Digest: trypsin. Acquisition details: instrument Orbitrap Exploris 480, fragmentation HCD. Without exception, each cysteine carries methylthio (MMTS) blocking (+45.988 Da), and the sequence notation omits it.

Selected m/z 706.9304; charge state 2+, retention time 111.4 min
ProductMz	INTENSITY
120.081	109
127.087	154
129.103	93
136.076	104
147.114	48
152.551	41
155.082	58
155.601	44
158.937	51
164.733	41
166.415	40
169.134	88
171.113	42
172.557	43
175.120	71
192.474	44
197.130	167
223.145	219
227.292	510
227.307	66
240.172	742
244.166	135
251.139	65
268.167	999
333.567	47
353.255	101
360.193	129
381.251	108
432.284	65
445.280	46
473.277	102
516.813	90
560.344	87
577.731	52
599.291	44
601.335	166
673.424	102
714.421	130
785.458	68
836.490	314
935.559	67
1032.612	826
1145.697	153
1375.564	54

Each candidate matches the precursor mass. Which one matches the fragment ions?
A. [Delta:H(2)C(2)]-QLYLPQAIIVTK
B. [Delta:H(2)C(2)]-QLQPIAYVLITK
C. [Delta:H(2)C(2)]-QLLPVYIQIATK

Choose C, [Delta:H(2)C(2)]-QLLPVYIQIATK. The counts of b and y ions that match are 4 for A, 4 for B and 12 for C.

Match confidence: good
Marked peaks:
147.114	y1+
432.284	y4+
560.344	y5+
673.424	y6+
836.490	y7+
935.559	y8+
1032.612	y9+
516.813	y9++
1145.697	y10+
155.082	b1+
268.167	b2+
381.251	b3+
129.103	y1-H2O+
251.139	b2-NH3+
127.087	a1+
240.172	a2+
353.255	a3+
169.134	internal PV-CO
197.130	internal PV
360.193	internal PVY
473.277	internal LPVY
601.335	internal PVYIQ
714.421	internal PVYIQI
136.076	immonium Y